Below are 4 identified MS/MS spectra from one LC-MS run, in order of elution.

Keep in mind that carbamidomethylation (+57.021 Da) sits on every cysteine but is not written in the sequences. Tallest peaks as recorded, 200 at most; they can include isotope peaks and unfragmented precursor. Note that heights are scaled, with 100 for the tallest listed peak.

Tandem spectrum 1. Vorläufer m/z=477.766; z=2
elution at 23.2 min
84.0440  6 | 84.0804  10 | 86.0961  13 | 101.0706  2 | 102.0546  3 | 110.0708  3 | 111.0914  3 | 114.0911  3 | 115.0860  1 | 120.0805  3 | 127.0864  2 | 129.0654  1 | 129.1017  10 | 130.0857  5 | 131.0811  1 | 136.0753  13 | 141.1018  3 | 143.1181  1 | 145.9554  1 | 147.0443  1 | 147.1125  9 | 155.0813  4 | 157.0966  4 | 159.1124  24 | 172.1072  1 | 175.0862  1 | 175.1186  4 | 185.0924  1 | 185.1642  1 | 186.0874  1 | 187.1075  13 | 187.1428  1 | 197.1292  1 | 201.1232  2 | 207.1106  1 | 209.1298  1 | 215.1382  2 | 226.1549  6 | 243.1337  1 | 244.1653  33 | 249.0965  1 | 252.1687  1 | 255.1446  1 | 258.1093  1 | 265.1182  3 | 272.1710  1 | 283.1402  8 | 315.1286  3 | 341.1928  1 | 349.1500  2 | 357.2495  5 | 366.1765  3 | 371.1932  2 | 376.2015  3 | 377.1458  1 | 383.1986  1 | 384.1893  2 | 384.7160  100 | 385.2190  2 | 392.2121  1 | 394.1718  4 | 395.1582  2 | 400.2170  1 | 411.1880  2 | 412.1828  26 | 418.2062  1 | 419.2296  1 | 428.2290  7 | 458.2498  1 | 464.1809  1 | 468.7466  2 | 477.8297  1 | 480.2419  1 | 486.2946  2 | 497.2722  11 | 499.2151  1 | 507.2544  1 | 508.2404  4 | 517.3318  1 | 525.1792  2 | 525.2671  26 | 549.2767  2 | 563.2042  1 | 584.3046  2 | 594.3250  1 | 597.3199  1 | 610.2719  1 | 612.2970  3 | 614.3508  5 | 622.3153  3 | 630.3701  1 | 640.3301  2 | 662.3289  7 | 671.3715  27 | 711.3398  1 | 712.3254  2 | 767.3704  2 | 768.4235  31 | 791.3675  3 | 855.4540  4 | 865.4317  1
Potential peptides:
1) VSPGQEIPK, 99%
Molecular formula: C42H71N11O14
Intensity explained: 76%
Bond coverage: 8 of 8
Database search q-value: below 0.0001
From protein: Clp R domain-containing protein (KIW84_025271, A0A9D4YIS2)
Fragment ions: 384.72 y7++ | 244.17 y2 | 768.42 y7 | 671.37 y6 | 412.18 int PGQE | 525.27 int PGQEI | 159.11 a2 | 187.11 b2 | 86.10 Imm-L/I | 129.10 y1-H2O | 84.08 Imm-K-NH3 | 147.11 y1 | 283.14 int PGQ | 428.23 y8++ | 226.15 y2-H2O | 84.04 Imm-E-H2O | 130.09 y1-NH3 | 357.25 y3 | 614.35 y5 | 855.45 y8 | 155.08 int PG | 157.10 int SP-CO | 315.13 int GQE | 102.05 Imm-E | 376.20 y7-NH3++ | 622.32 int PGQEIP | 486.29 y4 | 101.07 Imm-Q | 215.14 int EI-CO | 371.19 int QEI | 127.09 int PG-CO | 385.22 y7++ M+1 | 258.11 int QE | 185.09 int SP | 597.32 y5-NH3 | 419.23 y8-H2O++ | 186.09 int GQ | 243.13 int EI

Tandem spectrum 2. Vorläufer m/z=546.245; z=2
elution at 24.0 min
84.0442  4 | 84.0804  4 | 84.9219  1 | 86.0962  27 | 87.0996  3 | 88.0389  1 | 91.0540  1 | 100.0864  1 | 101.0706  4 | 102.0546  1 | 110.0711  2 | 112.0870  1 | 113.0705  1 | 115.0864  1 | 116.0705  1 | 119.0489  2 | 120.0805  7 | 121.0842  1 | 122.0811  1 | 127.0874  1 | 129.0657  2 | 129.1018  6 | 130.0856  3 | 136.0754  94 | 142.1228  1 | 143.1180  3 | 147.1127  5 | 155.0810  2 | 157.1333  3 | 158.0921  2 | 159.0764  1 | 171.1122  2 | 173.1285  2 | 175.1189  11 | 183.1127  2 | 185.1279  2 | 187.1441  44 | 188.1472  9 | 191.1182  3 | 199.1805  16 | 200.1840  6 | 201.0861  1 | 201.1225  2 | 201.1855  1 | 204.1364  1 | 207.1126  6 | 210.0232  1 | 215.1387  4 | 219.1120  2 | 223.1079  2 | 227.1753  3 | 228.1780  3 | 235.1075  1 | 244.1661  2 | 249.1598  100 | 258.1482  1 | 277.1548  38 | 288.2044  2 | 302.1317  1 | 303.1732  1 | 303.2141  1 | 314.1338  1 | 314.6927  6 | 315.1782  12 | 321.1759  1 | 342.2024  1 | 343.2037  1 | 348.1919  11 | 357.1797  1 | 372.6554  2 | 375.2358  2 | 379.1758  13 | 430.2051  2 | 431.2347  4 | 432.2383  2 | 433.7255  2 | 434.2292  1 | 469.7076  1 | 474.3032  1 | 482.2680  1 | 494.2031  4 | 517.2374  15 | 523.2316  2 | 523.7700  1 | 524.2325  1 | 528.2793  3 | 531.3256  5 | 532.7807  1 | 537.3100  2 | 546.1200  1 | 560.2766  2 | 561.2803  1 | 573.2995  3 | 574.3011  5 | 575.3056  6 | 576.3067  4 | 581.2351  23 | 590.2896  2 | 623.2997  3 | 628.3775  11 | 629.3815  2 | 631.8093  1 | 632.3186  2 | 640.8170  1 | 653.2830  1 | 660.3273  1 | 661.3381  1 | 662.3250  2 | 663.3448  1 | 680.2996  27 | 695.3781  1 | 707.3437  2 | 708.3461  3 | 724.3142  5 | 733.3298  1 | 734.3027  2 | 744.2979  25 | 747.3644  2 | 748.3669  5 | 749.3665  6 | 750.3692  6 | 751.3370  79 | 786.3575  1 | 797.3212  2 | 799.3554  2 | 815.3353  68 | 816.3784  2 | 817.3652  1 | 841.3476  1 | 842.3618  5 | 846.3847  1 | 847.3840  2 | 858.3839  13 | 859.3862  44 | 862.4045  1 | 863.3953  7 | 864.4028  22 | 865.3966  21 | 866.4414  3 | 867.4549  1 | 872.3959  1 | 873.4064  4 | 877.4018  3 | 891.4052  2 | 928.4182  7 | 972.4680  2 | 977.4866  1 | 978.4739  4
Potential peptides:
1) YLAYSDGM[Oxidation]R, 99%
Molecular formula: C47H70N12O16S
Intensity explained: 57%
Bond coverage: 7 of 8
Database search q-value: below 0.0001
From protein: Bifunctional nuclease 1 (KIW84_050521, A0A9D5ACI1)
Fragment ions: 249.16 a2 | 136.08 Imm-Y | 751.34 y7-CH4SO | 815.34 y7 | 277.15 b2 | 86.10 Imm-L/I | 680.30 y6-CH4SO | 744.30 y6 | 581.24 y5 | 517.24 y5-CH4SO | 379.18 y3 | 315.18 y3-CH4SO | 175.12 y1 | 348.19 b3 | 928.42 y8 | 207.11 int AY-CO | 494.20 y4 | 87.10 Imm-L/I M+1 | 157.13 int LA-CO | 430.21 y4-CH4SO | 185.13 int LA | 158.09 y1-NH3 | 372.66 y6++ | 797.32 y7-H2O | 88.04 Imm-D | 235.11 int AY | 112.09 Imm-R-NH3
Looks chimeric with: LLDSSPEATR [z=2] - 227.18 b2 | 342.20 b3 | 573.30 y5 | 660.33 y6 | 747.36 y7

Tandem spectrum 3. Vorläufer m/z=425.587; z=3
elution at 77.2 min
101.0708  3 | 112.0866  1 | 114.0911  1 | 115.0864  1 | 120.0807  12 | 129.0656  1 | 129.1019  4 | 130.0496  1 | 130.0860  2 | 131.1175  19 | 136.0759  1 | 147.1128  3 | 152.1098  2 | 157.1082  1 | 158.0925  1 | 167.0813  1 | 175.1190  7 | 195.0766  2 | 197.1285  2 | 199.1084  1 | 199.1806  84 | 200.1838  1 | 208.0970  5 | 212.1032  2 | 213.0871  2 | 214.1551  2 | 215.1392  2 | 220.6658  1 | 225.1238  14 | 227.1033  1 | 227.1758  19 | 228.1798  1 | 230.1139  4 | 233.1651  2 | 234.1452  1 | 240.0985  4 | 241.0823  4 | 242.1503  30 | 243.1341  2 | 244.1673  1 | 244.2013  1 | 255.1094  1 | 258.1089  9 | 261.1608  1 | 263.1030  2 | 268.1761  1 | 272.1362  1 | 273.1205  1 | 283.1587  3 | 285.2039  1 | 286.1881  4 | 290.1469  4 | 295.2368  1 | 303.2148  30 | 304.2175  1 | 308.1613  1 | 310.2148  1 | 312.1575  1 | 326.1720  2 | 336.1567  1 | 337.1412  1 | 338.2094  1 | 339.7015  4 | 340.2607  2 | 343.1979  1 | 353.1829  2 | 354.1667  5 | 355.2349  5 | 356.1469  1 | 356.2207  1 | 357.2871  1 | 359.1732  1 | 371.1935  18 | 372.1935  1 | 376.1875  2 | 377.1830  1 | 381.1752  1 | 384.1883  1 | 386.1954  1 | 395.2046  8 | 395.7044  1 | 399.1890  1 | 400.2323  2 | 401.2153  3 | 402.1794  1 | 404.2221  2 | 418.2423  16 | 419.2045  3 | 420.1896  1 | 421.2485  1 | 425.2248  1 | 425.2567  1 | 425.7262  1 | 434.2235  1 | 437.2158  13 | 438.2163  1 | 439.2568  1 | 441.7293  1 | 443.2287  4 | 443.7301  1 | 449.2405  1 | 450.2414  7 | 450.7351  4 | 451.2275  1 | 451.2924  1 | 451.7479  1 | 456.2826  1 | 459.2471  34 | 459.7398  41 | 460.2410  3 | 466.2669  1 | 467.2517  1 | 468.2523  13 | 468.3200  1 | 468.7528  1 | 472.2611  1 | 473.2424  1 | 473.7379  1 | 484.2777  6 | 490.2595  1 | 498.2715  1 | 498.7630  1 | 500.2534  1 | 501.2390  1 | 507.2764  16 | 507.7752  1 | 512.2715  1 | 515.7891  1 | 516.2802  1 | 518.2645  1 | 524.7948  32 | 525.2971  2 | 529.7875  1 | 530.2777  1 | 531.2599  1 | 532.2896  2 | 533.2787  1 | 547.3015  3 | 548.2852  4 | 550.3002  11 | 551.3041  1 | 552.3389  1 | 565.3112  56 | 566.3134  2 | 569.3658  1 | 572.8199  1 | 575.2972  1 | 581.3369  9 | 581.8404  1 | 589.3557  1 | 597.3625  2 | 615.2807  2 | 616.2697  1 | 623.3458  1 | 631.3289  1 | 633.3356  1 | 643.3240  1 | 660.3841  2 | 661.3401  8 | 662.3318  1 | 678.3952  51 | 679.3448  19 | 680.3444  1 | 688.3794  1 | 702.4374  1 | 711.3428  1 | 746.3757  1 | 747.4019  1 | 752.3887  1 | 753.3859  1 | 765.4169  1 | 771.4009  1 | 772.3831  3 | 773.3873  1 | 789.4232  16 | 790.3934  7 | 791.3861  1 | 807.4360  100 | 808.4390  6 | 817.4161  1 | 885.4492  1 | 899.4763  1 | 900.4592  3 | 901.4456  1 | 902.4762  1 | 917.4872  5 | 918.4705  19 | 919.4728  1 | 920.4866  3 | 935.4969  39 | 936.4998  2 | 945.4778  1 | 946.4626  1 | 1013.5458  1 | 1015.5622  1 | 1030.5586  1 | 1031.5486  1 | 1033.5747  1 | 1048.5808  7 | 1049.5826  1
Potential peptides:
1) IILQELFDRK, 99%
Molecular formula: C59H99N15O16
Intensity explained: 77%
Bond coverage: 9 of 9
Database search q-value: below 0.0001
From protein: Protein RETICULATA-RELATED 1, chloroplastic (KIW84_056920, A0A9D5ALS9)
Fragment ions: 807.44 y6 | 199.18 a2 | 565.31 y4 | 678.40 y5 | 459.74 y7-NH3++ | 935.50 y7 | 459.25 y7-H2O++ | 524.79 y8++ | 303.21 y2 | 242.15 int LQ | 918.47 y7-NH3 | 227.18 b2 | 371.19 int LQE | 418.24 y3 | 789.42 y6-H2O | 225.12 int EL-H2O | 468.25 y7++ | 120.08 Imm-F | 581.34 y9++ | 258.11 int QE | 1048.58 y8 | 484.28 int ILQE | 808.44 y6 M+1 | 917.49 y7-H2O | 355.23 int ILQ | 339.70 y5++ | 240.10 int QE-H2O | 548.29 y4-NH3 | 286.19 y2-NH3 | 230.11 int QE-CO | 129.10 y1-H2O | 101.07 Imm-Q | 401.22 y3-NH3 | 547.30 y4-H2O | 147.11 y1 | 283.16 y4++ | 419.20 int FDR | 460.24 y7-NH3++ M+1 | 233.17 int LF-CO | 566.31 y4 M+1 | 936.50 y7 M+1 | 340.26 b3 | 130.09 y1-NH3 | 215.14 int EL-CO | 353.18 int LQE-H2O | 525.30 y8++ M+1 | 597.36 b5 | 404.22 y6++ | 660.38 y5-H2O | 532.29 int LFDR | 152.11 y2++ | 214.16 int LQ-CO | 263.10 int FD | 243.13 int EL | 376.19 int LFD | 400.23 y3-H2O | 468.32 b4 | 919.47 y7-NH3 M+1 | 515.79 y8-H2O++ | 200.18 a2 M+1 | 569.37 a5 | 372.19 int LQE M+1 | 285.20 y2-H2O | 468.75 y7++ M+1 | 261.16 int LF | 272.14 int DR | 304.22 y2 M+1 | 516.28 y8-NH3++ | 581.84 y9++ M+1 | 1049.58 y8 M+1 | 112.09 Imm-R-NH3 | 518.26 int QELF | 1031.55 y8-NH3 | 228.18 b2 M+1 | 572.82 y9-NH3++ | 451.29 b4-NH3

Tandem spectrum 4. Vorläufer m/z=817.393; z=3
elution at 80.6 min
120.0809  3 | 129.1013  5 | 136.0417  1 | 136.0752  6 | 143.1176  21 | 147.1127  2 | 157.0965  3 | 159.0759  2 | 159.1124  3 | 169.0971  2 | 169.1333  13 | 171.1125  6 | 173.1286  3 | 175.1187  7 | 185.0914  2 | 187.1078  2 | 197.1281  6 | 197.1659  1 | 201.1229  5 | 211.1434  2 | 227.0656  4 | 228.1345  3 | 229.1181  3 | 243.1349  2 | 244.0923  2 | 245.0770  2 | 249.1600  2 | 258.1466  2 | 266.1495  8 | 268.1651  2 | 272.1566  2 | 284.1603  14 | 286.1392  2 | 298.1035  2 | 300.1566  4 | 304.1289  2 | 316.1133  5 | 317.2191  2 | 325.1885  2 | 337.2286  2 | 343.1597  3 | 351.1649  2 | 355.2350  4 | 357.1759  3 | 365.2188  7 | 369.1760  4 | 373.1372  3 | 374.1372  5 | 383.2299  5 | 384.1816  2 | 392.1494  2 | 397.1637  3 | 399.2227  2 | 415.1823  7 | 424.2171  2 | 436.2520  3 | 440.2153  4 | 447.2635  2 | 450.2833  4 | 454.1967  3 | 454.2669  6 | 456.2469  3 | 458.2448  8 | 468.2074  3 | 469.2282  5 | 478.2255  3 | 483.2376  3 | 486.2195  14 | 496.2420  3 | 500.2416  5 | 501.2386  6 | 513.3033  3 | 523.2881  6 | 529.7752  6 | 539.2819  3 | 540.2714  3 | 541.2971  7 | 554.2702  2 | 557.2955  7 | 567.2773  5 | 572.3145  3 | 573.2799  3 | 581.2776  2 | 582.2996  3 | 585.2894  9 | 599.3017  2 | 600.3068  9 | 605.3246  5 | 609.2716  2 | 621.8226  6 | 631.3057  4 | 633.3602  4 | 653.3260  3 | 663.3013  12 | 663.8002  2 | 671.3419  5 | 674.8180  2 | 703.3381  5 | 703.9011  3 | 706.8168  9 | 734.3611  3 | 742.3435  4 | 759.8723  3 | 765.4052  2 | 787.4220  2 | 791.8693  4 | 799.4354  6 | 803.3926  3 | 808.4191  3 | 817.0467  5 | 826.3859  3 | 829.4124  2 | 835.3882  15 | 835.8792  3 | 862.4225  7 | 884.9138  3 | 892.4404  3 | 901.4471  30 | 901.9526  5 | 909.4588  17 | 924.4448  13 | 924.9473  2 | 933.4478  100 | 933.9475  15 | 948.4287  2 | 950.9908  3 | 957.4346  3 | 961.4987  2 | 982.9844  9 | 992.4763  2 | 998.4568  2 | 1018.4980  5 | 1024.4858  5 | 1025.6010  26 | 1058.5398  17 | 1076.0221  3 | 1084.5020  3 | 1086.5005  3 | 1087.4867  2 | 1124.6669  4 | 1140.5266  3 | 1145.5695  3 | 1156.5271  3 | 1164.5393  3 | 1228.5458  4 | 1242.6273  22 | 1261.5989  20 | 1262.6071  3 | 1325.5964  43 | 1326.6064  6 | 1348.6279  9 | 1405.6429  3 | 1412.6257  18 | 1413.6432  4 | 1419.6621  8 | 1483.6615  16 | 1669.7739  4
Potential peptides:
1) GLEDAVPVSVASPGM[Oxidation]DGSWEFKR, 99%
Molecular formula: C107H164N28O36S
Intensity explained: 63%
Bond coverage: 17 of 22
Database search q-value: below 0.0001
From protein: GST C-terminal domain-containing protein (KIW84_061748, A0A9D4W6N9)
Fragment ions: 933.45 y17++ | 1325.60 y11 | 901.45 y17-CH4SO++ | 143.12 a2 | 1261.60 y11-CH4SO | 1412.63 y12 | 909.46 y7 | 1483.66 y13 | 835.39 y15++ | 933.95 y17++ M+1 | 486.22 b5 | 284.16 int PVS | 924.44 y17-H2O++ | 169.13 int VP-CO | 663.30 y11++ | 1348.63 y12-CH4SO | 585.29 b6 | 982.98 y18++ | 706.82 y12++ | 266.15 int PVS-H2O | 1419.66 y13-CH4SO | 415.18 b4 | 541.30 int PVSVAS | 175.12 y1 | 557.30 a6 | 171.11 b2 | 1326.61 y11 M+1 | 454.27 int PVSVA | 197.13 int VP | 316.11 int EDA | 383.23 int VPVS | 901.95 y17-CH4SO++ M+1 | 1018.50 y19++ | 567.28 b6-H2O | 1024.49 y8 | 1228.55 y10 | 450.28 y3 | 300.16 b3 | 1669.77 y15 | 631.31 y11-CH4SO++ | 227.07 int ED-H2O | 791.87 y14++ | 742.34 y13++ | 892.44 y7-NH3 | 1140.53 y21++ | 759.87 y14-CH4SO++ | 1076.02 y20++ | 120.08 Imm-F | 1262.61 y11-CH4SO M+1 | 159.11 int VS-CO | 884.91 y16++ | 468.21 b5-H2O | 826.39 y15-H2O++ | 157.10 int SP-CO | 803.39 y15-CH4SO++ | 1164.54 y10-CH4SO | 243.13 int LE | 765.41 y5 | 245.08 int ED | 286.14 int DAV | 924.95 y17-H2O++ M+1 | 159.08 int AS | 268.17 int AVP | 663.80 y11++ M+1 | 674.82 y12-CH4SO++ | 298.10 int EDA-H2O | 258.15 int SVA | 169.10 int VS-H2O | 187.11 int VS | 185.09 int SP | 272.16 a3

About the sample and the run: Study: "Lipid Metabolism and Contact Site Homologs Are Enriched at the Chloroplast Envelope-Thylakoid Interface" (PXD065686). This one is from Lathyrus oleraceus. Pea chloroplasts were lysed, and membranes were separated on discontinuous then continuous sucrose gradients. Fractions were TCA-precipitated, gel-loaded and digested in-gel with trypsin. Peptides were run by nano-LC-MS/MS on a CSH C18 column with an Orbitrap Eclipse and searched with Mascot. Sample details: material: chloroplast membrane fraction; extract: sucrose gradient membrane fraction, in-gel tryptic digest. For digestion, trypsin was used. Data acquired on Orbitrap Eclipse.